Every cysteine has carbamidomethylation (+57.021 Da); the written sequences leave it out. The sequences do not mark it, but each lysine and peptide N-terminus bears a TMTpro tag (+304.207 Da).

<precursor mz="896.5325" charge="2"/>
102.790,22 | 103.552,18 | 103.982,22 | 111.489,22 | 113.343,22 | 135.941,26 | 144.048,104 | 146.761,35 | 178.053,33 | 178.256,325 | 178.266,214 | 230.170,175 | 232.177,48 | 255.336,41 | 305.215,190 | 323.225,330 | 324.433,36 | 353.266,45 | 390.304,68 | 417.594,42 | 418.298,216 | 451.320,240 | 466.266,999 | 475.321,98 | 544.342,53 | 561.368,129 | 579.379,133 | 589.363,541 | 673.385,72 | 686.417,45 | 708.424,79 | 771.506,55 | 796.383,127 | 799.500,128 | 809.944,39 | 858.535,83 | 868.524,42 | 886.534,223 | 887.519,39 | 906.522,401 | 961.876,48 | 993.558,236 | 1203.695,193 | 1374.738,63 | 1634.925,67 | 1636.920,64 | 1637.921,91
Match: LGNPLSPTEQK
Certainty: 99%
PTMs: only the fixed ones | Formula: C67[13C]14H136N16[15N]4O24 | Calculated mass: 1791.0387 Da | Precursor mass error: +6.5 ppm | Bonds covered: 9 of 10 | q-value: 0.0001 | Protein: DnaJ homolog subfamily C member 28 (Dnajc28, Q8VCE1) | Protein positions: 281-291 | Protein's organism: Mus musculus | Order taken from the database: P7-T8
Assigned peaks: b3+ 589.363, y5+ 906.522, y1+ 451.320, y6+ 993.558, b6+ 886.534, b1+ 418.298, y8+ 1203.695, cleaved tag 305.215, y2+ 579.379, a3+ 561.368, b5+ 799.500, b2+ 475.321, a6+ 858.535, y3+ 708.424, a1+ 390.304, a5+ 771.506, b4+ 686.417, b6-H2O+ 868.524, prec-H2O++ 887.519

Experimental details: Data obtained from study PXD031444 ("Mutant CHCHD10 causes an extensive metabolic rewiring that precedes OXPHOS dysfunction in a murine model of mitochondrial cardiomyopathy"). The sample material stems from Mus musculus. Recorded for this sample: material: heart. Enzymatic digestion was performed using trypsin. Data were collected with HCD fragmentation on Orbitrap Fusion Lumos.